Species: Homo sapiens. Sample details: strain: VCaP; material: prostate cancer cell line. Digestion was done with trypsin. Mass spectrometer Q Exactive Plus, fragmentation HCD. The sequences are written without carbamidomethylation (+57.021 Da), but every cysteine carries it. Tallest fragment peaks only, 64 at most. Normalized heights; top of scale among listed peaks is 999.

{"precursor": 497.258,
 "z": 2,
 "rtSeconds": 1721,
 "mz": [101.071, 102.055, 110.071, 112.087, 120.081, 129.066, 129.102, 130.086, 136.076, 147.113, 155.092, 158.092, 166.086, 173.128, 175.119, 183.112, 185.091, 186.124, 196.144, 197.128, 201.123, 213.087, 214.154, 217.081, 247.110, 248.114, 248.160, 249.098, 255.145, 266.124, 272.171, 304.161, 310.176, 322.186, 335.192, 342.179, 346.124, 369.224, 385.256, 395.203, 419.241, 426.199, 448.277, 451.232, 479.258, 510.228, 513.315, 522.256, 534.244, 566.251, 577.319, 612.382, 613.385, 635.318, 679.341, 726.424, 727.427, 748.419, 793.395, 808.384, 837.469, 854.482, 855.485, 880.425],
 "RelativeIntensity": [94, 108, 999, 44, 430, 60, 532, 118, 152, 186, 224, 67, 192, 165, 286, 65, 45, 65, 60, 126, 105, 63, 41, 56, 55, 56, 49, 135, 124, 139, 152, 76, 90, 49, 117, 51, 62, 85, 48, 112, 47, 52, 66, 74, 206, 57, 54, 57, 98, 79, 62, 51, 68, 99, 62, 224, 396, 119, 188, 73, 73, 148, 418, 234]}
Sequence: ISSEEISTK
P(correct): 0.99
Monoisotopic mass: 992.5026 Da
Backbone bonds with an ion: 7 of 8
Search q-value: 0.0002
Protein match: Dystonin (DST, Q03001)
Location: 1476-1484
Annotation: 102.055 [imm(E)], 129.102 [y(1)-H2O+], 130.086 [y(1)-NH3+], 147.113 [y(1)+], 173.128 [a(2)+], 183.112 [b(2)-H2O+], 201.123 [b(2)+], 248.160 [y(2)+], 335.192 [y(3)+], 448.277 [y(4)+], 577.319 [y(5)+], 793.395 [y(7)+], 880.425 [y(8)+]